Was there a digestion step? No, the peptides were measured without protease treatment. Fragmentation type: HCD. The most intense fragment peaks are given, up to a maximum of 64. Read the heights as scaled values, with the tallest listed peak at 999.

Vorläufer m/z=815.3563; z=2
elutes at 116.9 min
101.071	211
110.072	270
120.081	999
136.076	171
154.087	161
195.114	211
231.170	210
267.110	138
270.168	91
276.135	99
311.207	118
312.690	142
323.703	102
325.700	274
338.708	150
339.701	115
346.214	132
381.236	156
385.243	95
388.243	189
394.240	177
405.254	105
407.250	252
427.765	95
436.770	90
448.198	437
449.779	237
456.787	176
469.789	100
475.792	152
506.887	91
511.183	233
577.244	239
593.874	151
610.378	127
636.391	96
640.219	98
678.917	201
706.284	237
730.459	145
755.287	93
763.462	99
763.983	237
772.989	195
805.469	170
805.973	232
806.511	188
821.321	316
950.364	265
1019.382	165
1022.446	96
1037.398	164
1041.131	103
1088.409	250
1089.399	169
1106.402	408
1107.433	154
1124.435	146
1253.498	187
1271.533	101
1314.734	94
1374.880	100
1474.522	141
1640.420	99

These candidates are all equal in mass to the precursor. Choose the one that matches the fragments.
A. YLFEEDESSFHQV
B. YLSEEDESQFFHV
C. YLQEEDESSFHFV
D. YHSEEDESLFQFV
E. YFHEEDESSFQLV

Answer: E (YFHEEDESSFQLV).

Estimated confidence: 99%
Labelled peaks: 231.170 (y2 +LV), 448.198 (b3 +YFH), 577.244 (b4 +E), 706.284 (b5 +E), 821.321 (b6 +D), 950.364 (b7 +E), 1037.398 (b8 +S), 1124.435 (b9 +S), 1019.382 (b8-H2O), 1106.402 (b9-H2O), 1253.498 (b10-H2O), 511.183 (int HEED), 101.071 (imm(Q)), 110.072 (imm(H)), 120.081 (imm(F)), 136.076 (imm(Y))